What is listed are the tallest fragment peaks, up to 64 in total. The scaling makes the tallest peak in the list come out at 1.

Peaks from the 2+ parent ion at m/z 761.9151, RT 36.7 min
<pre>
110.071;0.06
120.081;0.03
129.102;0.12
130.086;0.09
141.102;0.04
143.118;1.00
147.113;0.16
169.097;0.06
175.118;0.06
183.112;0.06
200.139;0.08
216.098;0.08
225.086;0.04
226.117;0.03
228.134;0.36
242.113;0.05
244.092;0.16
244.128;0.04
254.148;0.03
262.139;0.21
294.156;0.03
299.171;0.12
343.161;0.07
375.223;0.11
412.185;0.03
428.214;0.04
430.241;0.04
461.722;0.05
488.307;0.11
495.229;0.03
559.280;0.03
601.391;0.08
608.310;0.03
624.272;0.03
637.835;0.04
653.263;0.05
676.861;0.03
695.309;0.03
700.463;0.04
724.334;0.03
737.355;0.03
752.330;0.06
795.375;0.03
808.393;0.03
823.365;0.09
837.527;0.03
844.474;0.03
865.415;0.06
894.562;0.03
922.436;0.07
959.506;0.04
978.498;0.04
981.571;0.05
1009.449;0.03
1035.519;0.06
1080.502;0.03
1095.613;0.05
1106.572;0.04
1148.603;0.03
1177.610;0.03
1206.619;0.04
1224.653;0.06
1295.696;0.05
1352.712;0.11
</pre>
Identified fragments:
143.118 → a1
228.134 → b2
262.139 → y2
244.092 → int(EN)
147.113 → y1
129.102 → y1-H2O
299.171 → b3
1352.712 → y13
375.223 → y3
488.307 → y4
130.086 → y1-NH3
823.365 → b8
601.391 → y5
216.098 → int(EN-CO)
200.139 → a2
922.436 → b9
110.071 → Imm-H
1224.653 → y11
1035.519 → b10
1295.696 → y12
461.722 → b9^2
1095.613 → y10
981.571 → y9
700.463 → y6
428.214 → b4
244.128 → y2-H2O
412.185 → b8^2
1148.603 → b11
676.861 → y13^2
795.375 → a8
294.156 → int(GHV)
Best hit: (cam)-IGAENSGHVILLDK
Match confidence: probable
Elemental formula: C66H111N19O22 | Calculated mass: 1521.8151 Da | Error: +0.4 ppm | Share of listed intensity explained: 73% | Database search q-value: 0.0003 | Species: Escherichia coli | Observed mass: 1521.816 Da | Stretches of unproven order: S6-H8

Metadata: The material is from Escherichia coli. Enzyme used for proteolysis: trypsin. MS2 spectra: HCD, acquired on Q Exactive.